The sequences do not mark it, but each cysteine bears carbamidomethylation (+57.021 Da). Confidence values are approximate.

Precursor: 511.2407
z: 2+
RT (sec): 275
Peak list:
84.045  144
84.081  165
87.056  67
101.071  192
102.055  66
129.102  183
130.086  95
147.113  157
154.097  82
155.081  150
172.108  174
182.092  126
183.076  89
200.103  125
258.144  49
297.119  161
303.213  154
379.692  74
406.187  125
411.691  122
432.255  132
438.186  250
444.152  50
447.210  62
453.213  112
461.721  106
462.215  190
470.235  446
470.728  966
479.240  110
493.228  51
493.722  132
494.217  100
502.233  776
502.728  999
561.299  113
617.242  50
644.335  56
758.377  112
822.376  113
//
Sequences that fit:
1. QANM(ox)EERK | almost certain
Mods: oxidation on M4
Elemental formula: C39H68N14O16S
Monoisotopic mass: 1020.4658 Da
Bond coverage: 6 of 7
Order not fixed by the main ion series: N3-M4
Labelled peaks: prec-NH3++ 502.728 | prec-H2O++ 502.233 | b7++ 438.186 | a1 101.071 | y1-H2O 129.102 | a2 172.108 | imm K-NH3 84.081 | b3-NH3 297.119 | y1 147.113 | y2 303.213 | imm E-H2O 84.045 | y3 432.255 | b2-H2O 182.092 | b2 200.103 | y6++ 411.691 | y6 822.376 | y4 561.299 | y6-CH4SO 758.377 | prec-CH4SO++ 479.240 | y1-NH3 130.086 | b2-NH3 183.076 | y6-CH4SO++ 379.692 | imm N 87.056 | imm E 102.055 | y7++ 447.210 | y5-CH4SO 644.335 | b4-NH3 444.152

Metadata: Sample species: Mus musculus. Conditions of this sample: material: cerebrospinal fluid; extract: ENRICH-iST bead enrichment. Enzyme used for proteolysis: trypsin. These spectra were measured on Q Exactive.